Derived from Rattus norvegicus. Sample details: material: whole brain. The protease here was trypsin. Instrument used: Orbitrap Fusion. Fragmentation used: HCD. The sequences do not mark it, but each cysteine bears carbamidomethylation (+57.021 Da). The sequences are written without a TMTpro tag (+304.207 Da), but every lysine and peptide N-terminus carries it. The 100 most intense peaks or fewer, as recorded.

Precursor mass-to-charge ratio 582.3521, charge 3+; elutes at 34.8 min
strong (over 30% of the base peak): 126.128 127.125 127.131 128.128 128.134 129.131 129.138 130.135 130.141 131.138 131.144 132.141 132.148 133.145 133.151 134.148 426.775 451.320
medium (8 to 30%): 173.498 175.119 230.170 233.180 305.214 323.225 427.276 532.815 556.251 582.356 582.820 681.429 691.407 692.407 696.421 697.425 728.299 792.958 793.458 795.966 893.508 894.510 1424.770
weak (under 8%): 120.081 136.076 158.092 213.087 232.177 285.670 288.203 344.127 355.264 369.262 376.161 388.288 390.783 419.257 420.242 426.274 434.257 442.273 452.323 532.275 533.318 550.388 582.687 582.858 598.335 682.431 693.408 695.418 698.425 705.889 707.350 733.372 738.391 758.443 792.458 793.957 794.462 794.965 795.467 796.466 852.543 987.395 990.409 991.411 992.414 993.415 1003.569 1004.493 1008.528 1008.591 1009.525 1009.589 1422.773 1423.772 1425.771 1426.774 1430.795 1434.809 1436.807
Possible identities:
* KDPDMVK, fairly confident
Chemical formula: C59[13C]21H136N12[15N]6O21S; Calculated mass: 1744.0375 Da; Precursor neutral mass: 1744.034 Da
Fragment assignments: 451.320 is y1; 550.388 is y2; 681.429 is y3; 893.508 is y5; 1008.528 is y6; 369.262 is b1^2; 852.543 is b2; 426.775 is b2^2; 532.815 is b4^2; 598.335 is b5^2; 582.356 is precursor^3; 344.127 is internal-PDM; 305.214 is intact tag; 126.128 is reporter ion; 127.125 is reporter ion; 127.131 is reporter ion; 128.128 is reporter ion; 128.134 is reporter ion; 129.131 is reporter ion; 129.138 is reporter ion; 130.135 is reporter ion; 130.141 is reporter ion; 131.138 is reporter ion; 131.144 is reporter ion; 132.141 is reporter ion; 132.148 is reporter ion; 133.145 is reporter ion; 133.151 is reporter ion; 134.148 is reporter ion; 427.276 is b2^2+i; 452.323 is y1+i; 533.318 is b4^2+i; 582.687 is precursor^3+i; 682.431 is y3+i; 894.510 is y5+i; 1009.525 is y6+i